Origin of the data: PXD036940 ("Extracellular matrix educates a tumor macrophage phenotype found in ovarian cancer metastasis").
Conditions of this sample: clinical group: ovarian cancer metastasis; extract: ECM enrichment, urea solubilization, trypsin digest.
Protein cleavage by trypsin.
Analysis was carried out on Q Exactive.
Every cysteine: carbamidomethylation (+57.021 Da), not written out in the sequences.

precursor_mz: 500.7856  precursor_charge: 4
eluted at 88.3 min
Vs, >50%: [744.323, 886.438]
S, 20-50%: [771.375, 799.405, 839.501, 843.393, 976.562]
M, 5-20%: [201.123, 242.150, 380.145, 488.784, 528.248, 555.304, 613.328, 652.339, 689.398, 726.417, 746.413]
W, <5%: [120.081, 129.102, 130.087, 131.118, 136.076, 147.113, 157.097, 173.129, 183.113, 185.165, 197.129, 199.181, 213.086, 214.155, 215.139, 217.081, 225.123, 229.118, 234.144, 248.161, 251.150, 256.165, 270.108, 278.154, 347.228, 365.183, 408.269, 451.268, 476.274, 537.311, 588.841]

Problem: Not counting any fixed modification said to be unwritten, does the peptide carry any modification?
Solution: Modifications to report: none.

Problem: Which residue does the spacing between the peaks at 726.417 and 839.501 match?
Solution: With a residue mass of 113.084, leucine or isoleucine (L/I) matches the gap of 113.084.

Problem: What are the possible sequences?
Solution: LQLGPDSLTVHLIHEVTK
Confidence: 99%
Other candidates: none found

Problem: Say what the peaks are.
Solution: 129.102: y(1)-H2O; 130.087: y(1)-NH3; 147.113: y(1); 214.155: a(2); 225.123: b(2)-NH3; 242.150: b(2); 248.161: y(2); 270.108: GPD internal; 347.228: y(3); 451.268: LTVH internal; 476.274: y(4); 488.784: y(8)++; 588.841: y(10)++; 613.328: y(5); 726.417: y(6); 746.413: y(13)++; 839.501: y(7); 976.562: y(8)